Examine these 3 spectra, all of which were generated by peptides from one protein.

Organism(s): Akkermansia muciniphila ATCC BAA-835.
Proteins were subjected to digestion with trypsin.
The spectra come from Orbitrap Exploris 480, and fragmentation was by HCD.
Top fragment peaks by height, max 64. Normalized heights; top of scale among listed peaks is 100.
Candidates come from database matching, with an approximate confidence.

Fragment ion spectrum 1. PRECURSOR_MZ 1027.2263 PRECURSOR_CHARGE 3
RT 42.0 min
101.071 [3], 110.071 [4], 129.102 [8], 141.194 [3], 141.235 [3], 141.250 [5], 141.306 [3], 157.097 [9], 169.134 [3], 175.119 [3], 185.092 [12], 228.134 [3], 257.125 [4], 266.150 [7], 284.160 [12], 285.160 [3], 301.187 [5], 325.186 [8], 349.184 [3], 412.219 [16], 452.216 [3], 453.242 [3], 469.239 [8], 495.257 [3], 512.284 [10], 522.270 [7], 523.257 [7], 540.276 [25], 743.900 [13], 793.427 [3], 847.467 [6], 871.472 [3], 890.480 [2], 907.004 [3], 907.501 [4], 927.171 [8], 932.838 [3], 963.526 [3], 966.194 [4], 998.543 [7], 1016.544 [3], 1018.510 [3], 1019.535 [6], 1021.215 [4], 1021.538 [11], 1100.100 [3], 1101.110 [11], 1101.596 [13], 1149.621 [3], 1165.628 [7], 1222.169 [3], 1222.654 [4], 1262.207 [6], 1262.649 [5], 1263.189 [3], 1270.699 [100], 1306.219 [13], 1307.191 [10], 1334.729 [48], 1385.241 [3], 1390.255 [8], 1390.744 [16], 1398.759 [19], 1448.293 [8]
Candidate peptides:
#1 SPVQGAPLEFQLNLVPVRDALKSAAESSR (prob. 0.99)
Identified fragments: 175.119 [y1], 349.184 [y3], 1019.535 [y10], 743.900 [y14^2+], 793.427 [y15^2+], 907.004 [y17^2+], 963.526 [y18^2+], 1101.110 [y20^2+], 1165.628 [y21^2+], 1222.169 [y22^2+], 1270.699 [y23^2+], 1306.219 [y24^2+], 1334.729 [y25^2+], 1398.759 [y26^2+], 932.838 [y26^3+], 1448.293 [y27^2+], 185.092 [b2], 284.160 [b3], 412.219 [b4], 469.239 [b5], 540.276 [b6], 1390.255 [y26-17^2+], 266.150 [b3-18], 452.216 [b5-17], 522.270 [b6-18], 523.257 [b6-17], 157.097 [a2], 512.284 [a6], 1021.215 [parent-18^3+], 1021.538 [parent-17^3+], 228.134 [internal VQ], 257.125 [internal QGA], 325.186 [internal PVQ], 453.242 [internal PVQGA], 101.071 [imm. Q], 907.501 [y17^2+ 13C]

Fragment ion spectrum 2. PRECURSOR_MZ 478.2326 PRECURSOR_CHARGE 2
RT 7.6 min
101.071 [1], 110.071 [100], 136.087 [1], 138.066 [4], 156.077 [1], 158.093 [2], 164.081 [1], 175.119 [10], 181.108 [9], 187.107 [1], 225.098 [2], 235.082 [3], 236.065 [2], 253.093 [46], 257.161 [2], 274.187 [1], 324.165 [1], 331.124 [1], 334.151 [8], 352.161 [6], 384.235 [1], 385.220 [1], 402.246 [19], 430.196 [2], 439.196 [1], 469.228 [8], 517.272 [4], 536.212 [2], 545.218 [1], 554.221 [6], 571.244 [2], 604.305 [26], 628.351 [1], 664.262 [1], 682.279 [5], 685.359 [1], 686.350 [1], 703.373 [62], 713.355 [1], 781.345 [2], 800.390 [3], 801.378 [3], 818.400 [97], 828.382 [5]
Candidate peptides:
#1 HDVSDQVR (prob. 0.99)
Identified fragments: 175.119 [y1], 274.187 [y2], 402.246 [y3], 517.272 [y4], 604.305 [y5], 703.373 [y6], 818.400 [y7], 253.093 [b2], 352.161 [b3], 439.196 [b4], 554.221 [b5], 682.279 [b6], 781.345 [b7], 158.093 [y1-17], 257.161 [y2-17], 384.235 [y3-18], 385.220 [y3-17], 685.359 [y6-18], 686.350 [y6-17], 800.390 [y7-18], 801.378 [y7-17], 235.082 [b2-18], 334.151 [b3-18], 536.212 [b5-18], 664.262 [b6-18], 225.098 [a2], 324.165 [a3], 469.228 [parent-18^2+], 187.107 [internal VS], 331.124 [internal SDQ], 430.196 [internal VSDQ], 101.071 [imm. Q], 110.071 [imm. H]

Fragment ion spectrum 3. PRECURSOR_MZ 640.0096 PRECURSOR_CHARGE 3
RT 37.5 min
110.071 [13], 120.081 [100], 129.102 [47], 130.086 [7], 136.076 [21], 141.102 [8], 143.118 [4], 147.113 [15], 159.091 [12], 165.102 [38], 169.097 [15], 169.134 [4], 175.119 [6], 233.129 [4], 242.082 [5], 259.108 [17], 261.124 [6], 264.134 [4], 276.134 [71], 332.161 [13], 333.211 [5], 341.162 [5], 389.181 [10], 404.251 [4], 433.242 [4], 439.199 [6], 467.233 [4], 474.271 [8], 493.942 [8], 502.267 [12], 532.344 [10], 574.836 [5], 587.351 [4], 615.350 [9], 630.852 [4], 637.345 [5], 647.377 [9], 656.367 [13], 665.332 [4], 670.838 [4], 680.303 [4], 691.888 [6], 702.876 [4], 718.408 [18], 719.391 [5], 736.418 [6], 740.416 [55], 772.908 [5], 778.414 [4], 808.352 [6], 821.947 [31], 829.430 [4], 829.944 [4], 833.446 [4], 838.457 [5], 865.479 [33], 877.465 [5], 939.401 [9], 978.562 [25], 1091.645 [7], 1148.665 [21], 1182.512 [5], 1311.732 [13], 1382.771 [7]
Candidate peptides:
#1 FQYPAYGLLFADKASVK (prob. 0.99)
Identified fragments: 147.113 [y1], 333.211 [y3], 404.251 [y4], 532.344 [y5], 647.377 [y6], 718.408 [y7], 865.479 [y8], 433.242 [y8^2+], 978.562 [y9], 1091.645 [y10], 1148.665 [y11], 574.836 [y11^2+], 1311.732 [y12], 656.367 [y12^2+], 1382.771 [y13], 691.888 [y13^2+], 740.416 [y14^2+], 493.942 [y14^3+], 821.947 [y15^2+], 276.134 [b2], 439.199 [b3], 129.102 [y1-18], 130.086 [y1-17], 259.108 [b2-17], 141.102 [internal PA-28], 169.097 [internal PA], 233.129 [internal YP-28], 261.124 [internal YP], 332.161 [internal YPA], 389.181 [internal QYP], 502.267 [internal PAYGL], 615.350 [internal PAYGLL], 120.081 [imm. F], 136.076 [imm. Y]

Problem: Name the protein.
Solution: Uncharacterized protein (Amuc_0513, B2UNY1).

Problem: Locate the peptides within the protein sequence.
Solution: FQYPAYGLLFADKASVK (355-371), HDVSDQVR (511-518), SPVQGAPLEFQLNLVPVRDALKSAAESSR (663-691).

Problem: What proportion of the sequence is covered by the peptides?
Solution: Coverage by residue: 54 of 733 (7%).